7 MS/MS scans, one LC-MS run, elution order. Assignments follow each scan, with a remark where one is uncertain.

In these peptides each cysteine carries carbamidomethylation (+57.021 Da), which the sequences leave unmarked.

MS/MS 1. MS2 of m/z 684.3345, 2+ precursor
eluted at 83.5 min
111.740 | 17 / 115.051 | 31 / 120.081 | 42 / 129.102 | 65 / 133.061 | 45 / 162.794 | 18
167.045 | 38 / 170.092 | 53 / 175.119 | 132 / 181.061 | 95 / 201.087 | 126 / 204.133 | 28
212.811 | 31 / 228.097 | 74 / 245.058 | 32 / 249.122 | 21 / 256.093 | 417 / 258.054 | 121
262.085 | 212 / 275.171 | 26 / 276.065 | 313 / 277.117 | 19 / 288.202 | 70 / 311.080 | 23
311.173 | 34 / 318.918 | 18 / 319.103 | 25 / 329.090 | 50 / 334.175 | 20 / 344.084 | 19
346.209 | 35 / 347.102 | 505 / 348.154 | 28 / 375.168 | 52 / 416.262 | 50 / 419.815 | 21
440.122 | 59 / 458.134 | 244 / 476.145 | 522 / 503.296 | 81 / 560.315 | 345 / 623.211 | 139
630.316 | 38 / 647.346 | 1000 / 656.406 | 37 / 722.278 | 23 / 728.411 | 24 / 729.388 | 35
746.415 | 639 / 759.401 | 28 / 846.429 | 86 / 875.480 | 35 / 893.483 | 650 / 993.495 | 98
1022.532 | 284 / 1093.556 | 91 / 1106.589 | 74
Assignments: 204.133 is y2 +GK | 275.171 is y3 +A | 346.209 is y4 +A | 759.401 is y8 | 846.429 is y9 +S | 993.495 is y10 +F | 1106.589 is y11 +L | 262.085 is b2 +NM[+15.9949] | 375.168 is b3 +L | 129.102 is y1-H2O | 245.058 is b2-NH3 | 311.173 is b3-CH4SO | 120.081 is immonium F
Best candidate: NM[+15.9949]LFSGT[+27.9949]NIAAGK, very low, 35%
Observed mass: 1366.654 Da

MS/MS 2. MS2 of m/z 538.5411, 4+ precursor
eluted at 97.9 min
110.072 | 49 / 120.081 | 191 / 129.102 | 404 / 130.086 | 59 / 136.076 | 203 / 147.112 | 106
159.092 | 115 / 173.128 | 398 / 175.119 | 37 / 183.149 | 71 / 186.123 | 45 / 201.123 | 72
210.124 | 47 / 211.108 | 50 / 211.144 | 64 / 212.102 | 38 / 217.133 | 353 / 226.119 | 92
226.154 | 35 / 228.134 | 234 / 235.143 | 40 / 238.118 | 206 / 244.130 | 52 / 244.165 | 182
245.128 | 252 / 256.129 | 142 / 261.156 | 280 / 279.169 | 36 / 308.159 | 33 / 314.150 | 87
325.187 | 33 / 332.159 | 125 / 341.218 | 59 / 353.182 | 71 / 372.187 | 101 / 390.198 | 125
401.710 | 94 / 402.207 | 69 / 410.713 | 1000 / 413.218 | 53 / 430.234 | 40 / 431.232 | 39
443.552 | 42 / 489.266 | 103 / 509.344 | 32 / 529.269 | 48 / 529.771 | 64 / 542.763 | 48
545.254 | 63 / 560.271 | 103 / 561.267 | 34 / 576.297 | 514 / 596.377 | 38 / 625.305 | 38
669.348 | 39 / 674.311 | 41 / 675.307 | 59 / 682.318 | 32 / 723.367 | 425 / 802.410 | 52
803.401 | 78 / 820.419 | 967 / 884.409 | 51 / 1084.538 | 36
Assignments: 147.112 is y1 +K | 244.165 is y2 +P | 430.234 is y4 +GE | 545.254 is y5 +N[+0.9840] | 682.318 is y6 +H | 884.409 is y8 +TT | 1084.538 is y10 +SL | 542.763 is y10++ | 443.552 is y12+++ +PF | 201.123 is b2 +SI | 596.377 is b6 | 129.102 is y1-H2O | 130.086 is y1-NH3 | 226.154 is y2-H2O | 173.128 is a2 | 110.072 is immonium H | 120.081 is immonium F
Best candidate: SIGKPLLGGPFSLTTHN[+0.9840]GEPK, fairly high, 95%
Backbone bonds with an ion: 10 of 20
Protein match: Protein SCO1 homolog, mitochondrial (Sco1, Q5SUC9)
Taxon: Mus musculus
Observed mass: 2150.135 Da
Order not fixed by the main ion series: S1-I2, G3-L6, L7-G9, P10-F11, S12-L13, G18-E19

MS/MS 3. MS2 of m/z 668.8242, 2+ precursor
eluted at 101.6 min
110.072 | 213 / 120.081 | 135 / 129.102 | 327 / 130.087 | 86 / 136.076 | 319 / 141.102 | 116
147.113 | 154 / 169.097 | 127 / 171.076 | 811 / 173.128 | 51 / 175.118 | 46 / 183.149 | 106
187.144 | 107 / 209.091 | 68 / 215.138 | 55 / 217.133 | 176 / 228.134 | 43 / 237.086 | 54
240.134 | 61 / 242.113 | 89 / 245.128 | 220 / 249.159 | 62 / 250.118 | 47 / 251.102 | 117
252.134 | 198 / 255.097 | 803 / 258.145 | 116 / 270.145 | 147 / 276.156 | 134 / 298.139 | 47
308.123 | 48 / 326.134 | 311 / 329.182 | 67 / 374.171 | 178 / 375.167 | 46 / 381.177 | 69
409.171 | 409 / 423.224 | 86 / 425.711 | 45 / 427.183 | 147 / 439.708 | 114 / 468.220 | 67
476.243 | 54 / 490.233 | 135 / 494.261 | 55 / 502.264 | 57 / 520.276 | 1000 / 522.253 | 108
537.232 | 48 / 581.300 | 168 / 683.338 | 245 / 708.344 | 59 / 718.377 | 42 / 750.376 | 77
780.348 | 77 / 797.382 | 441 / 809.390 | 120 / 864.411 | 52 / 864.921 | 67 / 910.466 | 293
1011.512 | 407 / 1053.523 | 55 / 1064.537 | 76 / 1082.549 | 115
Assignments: 147.113 is y1 +K | 276.156 is y2 +E | 423.224 is y3 +F | 520.276 is y4 +P | 683.338 is y5 +Y | 797.382 is y6 +N | 910.466 is y7 +I | 1011.512 is y8 +T | 1082.549 is y9 +A | 255.097 is b2 +[+27.9949]-EP | 326.134 is b3 +A | 427.183 is b4 +T | 129.102 is y1-H2O | 130.087 is y1-NH3 | 258.145 is y2-H2O | 502.264 is y4-H2O | 780.348 is y6-NH3 | 1064.537 is y9-H2O | 581.300 is y10-H2O++ | 237.086 is b2-H2O | 308.123 is b3-H2O | 409.171 is b4-H2O | 522.253 is b5-H2O | 298.139 is a3 | 141.102 is internal-PA-CO | 169.097 is internal-PA | 187.144 is internal-TI-CO | 215.138 is internal-TI | 217.133 is internal-PF-CO | 228.134 is internal-IN | 245.128 is internal-PF | 252.134 is internal-PAT-H2O | 270.145 is internal-PAT | 329.182 is internal-TIN | 374.171 is internal-PFE | 375.167 is internal-NYP | 537.232 is internal-YPFE | 120.081 is immonium F | 136.076 is immonium Y
Best candidate: [+27.9949]-EPATINYPFEK, fairly high, 90%
Backbone bonds with an ion: 9 of 10
Protein match: NADH dehydrogenase [ubiquinone] iron-sulfur protein 8, mitochondrial (Ndufs8, Q8K3J1)
Taxon: Mus musculus
Observed mass: 1335.634 Da
Order not fixed by the main ion series: E1-P2

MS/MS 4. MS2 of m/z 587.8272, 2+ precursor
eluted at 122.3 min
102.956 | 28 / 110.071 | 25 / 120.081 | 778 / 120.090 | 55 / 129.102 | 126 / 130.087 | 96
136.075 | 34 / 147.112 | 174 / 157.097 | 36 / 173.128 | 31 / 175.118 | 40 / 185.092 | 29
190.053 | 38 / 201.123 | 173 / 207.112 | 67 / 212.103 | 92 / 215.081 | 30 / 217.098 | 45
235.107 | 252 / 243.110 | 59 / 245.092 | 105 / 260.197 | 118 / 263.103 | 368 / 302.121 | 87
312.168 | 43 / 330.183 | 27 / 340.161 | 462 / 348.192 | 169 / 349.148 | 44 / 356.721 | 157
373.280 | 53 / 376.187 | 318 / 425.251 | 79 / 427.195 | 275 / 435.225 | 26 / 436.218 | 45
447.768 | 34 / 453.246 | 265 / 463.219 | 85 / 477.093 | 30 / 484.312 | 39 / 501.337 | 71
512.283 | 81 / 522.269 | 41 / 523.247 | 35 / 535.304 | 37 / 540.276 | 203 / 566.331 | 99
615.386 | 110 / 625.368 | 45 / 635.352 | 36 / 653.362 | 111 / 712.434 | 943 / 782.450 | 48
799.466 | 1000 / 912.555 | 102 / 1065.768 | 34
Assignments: 147.112 is y1 +K | 260.197 is y2 +L | 373.280 is y3 +I | 501.337 is y4 +Q | 615.386 is y5 +N | 712.434 is y6 +P | 356.721 is y6++ | 799.466 is y7 +S | 912.555 is y8 +L | 263.103 is b2 +[+27.9949]-SF | 376.187 is b3 +L | 463.219 is b4 +S | 129.102 is y1-H2O | 130.087 is y1-NH3 | 484.312 is y4-NH3 | 245.092 is b2-H2O | 235.107 is a2 | 348.192 is a3 | 435.225 is a4 | 157.097 is internal-SP-CO | 173.128 is internal-LS-CO | 185.092 is internal-SP | 201.123 is internal-LS | 212.103 is internal-PN | 243.110 is internal-NQ | 340.161 is internal-PNQ | 427.195 is internal-SPNQ | 453.246 is internal-PNQI | 566.331 is internal-PNQIL | 120.081 is immonium F
Best candidate: [+27.9949]-SFLSPNQILK, medium, 70%; else S[+27.9949]FLSPNQILK, very low, 20%
Protein match: ATP synthase peripheral stalk subunit OSCP, mitochondrial (Atp5po, Q9DB20)
Taxon: Mus musculus
Observed mass: 1173.640 Da

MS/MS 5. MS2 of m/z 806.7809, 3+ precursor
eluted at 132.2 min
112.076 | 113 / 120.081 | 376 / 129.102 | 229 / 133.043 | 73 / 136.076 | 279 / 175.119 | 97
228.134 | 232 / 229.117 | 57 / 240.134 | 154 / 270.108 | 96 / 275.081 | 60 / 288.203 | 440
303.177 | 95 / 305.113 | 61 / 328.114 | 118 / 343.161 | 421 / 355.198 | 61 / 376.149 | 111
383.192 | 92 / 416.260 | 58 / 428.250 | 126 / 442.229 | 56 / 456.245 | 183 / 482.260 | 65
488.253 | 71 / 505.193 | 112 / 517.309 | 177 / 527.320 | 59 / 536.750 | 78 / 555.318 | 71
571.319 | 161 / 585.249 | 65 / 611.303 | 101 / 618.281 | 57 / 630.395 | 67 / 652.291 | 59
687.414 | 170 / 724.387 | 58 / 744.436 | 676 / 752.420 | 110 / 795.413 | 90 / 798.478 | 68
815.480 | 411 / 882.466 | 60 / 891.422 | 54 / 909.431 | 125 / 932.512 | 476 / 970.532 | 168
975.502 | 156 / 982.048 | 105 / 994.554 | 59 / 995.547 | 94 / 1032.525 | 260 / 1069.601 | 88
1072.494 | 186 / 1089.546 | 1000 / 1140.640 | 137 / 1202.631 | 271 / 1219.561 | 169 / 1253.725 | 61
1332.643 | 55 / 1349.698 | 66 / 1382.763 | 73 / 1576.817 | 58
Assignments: 175.119 is y1 +R | 288.203 is y2 +I | 571.319 is y5 +PAD | 798.478 is y7 +KV | 970.532 is y9 +GD | 1069.601 is y10 +V | 1140.640 is y11 +A | 1253.725 is y12 +I | 1382.763 is y13 +E | 932.512 is y18++ | 982.048 is y19++ +V | 228.134 is b2 +AK[+27.9949] | 343.161 is b3 +D | 456.245 is b4 +I | 555.318 is b5 +V | 355.198 is b7++ +PG | 428.250 is a4 | 527.320 is a5 | 270.108 is internal-PGD | 383.192 is internal-PGDI | 482.260 is internal-PGDIV | 611.303 is internal-PGDIVE
Best candidate: AK[+27.9949]DIVPGDIVEIAVGDKVPADIR, medium, 65%; else [+27.9949]-AKDIVPGDIVEIAVGDKVPADIR, very low, 20%
Protein match: Sarcoplasmic/endoplasmic reticulum calcium ATPase 2 (Atp2a2, O55143)
Taxon: Mus musculus
Observed mass: 2417.321 Da

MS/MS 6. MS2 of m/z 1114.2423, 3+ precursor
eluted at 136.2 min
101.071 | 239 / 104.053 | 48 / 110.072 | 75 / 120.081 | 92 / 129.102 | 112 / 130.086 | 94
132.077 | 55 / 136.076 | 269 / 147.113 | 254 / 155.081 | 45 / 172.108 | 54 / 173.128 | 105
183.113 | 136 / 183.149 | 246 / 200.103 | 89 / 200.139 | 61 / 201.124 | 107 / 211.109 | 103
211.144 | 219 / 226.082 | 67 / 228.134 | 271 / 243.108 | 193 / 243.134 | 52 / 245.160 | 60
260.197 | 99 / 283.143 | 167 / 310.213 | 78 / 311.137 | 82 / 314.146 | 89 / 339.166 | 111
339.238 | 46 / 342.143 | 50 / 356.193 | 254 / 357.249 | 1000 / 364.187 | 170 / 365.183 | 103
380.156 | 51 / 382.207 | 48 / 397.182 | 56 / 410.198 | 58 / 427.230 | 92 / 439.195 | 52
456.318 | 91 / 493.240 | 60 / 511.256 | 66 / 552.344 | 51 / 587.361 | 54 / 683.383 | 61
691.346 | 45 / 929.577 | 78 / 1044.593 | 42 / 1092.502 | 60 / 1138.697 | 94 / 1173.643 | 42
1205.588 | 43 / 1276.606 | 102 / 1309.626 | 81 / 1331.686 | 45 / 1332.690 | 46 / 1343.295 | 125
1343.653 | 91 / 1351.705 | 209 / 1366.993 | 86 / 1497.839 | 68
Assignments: 147.113 is y1 +K | 929.577 is y10 | 1173.643 is y12 +EN[+0.9840] | 1497.839 is y15 +PNI | 1351.705 is y26++ | 201.124 is b2 +SI | 364.187 is b3 +Y | 511.256 is b4 +F | 129.102 is y1-H2O | 130.086 is y1-NH3 | 183.113 is b2-H2O | 493.240 is b4-H2O | 173.128 is a2 | 228.134 is internal-GVA | 439.195 is internal-YFQ | 691.346 is internal-PPSFYV | 101.071 is immonium Q | 120.081 is immonium F | 136.076 is immonium Y
Best candidate: SIYFQPPSFYVSAQDLPNIEN[+0.9840]GGVAVLTGKK, fairly high, 90%
Backbone bonds with an ion: 8 of 30
Protein match: Apoptosis-inducing factor 1, mitochondrial (Aifm1, Q9Z0X1)
Taxon: Mus musculus
Observed mass: 3339.705 Da
Order not fixed by the main ion series: S1-I2, P6-L16, P17-I19, E20-N21, G22-K30

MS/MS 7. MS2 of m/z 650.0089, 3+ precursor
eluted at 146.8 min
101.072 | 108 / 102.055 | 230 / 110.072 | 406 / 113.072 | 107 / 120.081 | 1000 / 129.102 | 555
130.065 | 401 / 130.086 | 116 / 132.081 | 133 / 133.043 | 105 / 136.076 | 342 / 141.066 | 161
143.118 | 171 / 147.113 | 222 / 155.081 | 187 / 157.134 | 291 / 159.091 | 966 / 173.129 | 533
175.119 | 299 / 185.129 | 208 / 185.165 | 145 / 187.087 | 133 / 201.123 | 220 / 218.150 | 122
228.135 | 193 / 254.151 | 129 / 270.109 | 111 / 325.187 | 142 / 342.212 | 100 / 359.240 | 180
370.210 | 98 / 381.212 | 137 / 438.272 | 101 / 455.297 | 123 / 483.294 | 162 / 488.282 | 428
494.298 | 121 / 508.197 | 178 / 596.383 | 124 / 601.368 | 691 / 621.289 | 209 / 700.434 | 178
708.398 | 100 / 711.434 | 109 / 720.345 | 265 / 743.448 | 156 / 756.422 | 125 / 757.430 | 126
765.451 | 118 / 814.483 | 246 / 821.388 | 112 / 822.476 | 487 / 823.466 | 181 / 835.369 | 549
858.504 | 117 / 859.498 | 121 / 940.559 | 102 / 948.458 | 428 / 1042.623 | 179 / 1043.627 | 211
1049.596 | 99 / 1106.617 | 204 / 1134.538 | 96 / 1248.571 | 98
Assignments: 175.119 is y1 +R | 359.240 is y3 +AL | 488.282 is y4 +E | 601.368 is y5 +I | 700.434 is y6 +V | 814.483 is y7 +N | 508.197 is b4 | 720.345 is b6 +LV | 835.369 is b7 +D | 948.458 is b8 +I | 1134.538 is b9 +W | 1248.571 is b10 +N | 342.212 is y3-NH3 | 133.043 is a1 | 102.055 is immonium E | 110.072 is immonium H | 159.091 is immonium W
Best candidate: CN[-17.0265]LHLVDIWNVIEALR, medium, 70%
Observed mass: 1947.005 Da

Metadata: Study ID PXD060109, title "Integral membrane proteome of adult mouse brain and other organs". Species sampled: Mus musculus. Conditions of this sample: genotype: wild type; material: heart; extract: integral membrane fraction (carbonate-extracted); time: adult. Digestion of the proteins employed trypsin.